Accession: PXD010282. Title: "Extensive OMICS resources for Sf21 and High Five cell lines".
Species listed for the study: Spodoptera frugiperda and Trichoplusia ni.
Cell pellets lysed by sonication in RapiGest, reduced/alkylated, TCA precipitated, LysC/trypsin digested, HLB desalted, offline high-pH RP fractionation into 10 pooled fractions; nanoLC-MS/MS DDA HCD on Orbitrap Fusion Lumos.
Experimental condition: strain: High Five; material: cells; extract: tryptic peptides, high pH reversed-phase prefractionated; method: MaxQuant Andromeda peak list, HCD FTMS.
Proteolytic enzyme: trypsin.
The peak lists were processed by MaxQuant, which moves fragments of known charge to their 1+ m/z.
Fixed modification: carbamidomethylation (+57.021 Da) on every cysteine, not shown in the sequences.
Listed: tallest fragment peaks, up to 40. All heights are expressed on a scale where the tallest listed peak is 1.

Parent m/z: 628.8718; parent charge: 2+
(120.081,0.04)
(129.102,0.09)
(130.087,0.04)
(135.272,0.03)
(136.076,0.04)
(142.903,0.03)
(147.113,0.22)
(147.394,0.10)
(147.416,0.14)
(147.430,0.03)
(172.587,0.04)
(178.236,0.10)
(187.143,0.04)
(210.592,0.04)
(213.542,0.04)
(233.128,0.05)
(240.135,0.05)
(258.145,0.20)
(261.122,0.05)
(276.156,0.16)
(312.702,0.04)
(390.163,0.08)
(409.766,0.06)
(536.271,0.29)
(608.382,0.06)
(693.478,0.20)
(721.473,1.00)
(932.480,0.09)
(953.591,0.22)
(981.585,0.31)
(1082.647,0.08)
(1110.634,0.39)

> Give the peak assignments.
721.473 -> b7, 1110.634 -> b10, 981.585 -> b9, 536.271 -> y4, 953.591 -> a9, 147.113 -> y1, 258.145 -> y2-H2O, 693.478 -> a7, 276.156 -> y2, 129.102 -> y1-H2O, 390.163 -> int. PYE, 409.766 -> b8^2, 608.382 -> b6, 233.128 -> int. PY-CO, 261.122 -> int. PY, 130.087 -> y1-NH3, 136.076 -> immonium Y

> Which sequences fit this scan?
VAARPLLPYEK - almost certain

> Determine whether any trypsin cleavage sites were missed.
Missed sites: 0.

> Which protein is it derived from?
LOW QUALITY PROTEIN: CCA tRNA nucleotidyltransferase 1, mitochondrial-like (LOC113506704, A0A7E5WWV8, Trichoplusia ni), residues 352 to 362.